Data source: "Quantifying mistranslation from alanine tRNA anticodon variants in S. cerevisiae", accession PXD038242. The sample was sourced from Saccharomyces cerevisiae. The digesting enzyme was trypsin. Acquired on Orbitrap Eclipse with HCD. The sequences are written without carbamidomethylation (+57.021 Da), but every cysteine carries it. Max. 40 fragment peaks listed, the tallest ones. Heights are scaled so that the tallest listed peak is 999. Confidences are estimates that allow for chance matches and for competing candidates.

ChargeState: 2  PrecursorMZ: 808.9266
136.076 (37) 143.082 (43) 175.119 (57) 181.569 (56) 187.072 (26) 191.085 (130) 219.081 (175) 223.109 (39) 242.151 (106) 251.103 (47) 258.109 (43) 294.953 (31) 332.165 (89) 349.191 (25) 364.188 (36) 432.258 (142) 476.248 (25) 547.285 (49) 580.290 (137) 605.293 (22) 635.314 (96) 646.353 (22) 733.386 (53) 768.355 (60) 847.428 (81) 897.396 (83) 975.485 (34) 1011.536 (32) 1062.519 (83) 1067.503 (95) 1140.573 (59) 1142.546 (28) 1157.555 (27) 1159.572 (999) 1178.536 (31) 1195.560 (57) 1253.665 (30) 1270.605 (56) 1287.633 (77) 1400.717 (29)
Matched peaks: 1140.573 -> y9; 175.119 -> y1; 251.103 -> b2; 223.109 -> a2; 136.076 -> imm Y; 364.188 -> b3; 1011.536 -> y8; 1253.665 -> y10
Match: SYIIENTSHK(ac)NIR
Chance of being right: 90%
Lower-ranked matches: -
Mods: acetylation on K10
Molecular formula: C70H113N21O23
Monoisotopic mass: 1615.8318 Da
Intensity explained: 10%
Protein: Nucleoporin NUP120 (NUP120, P35729)
Neutral mass: 1615.839 Da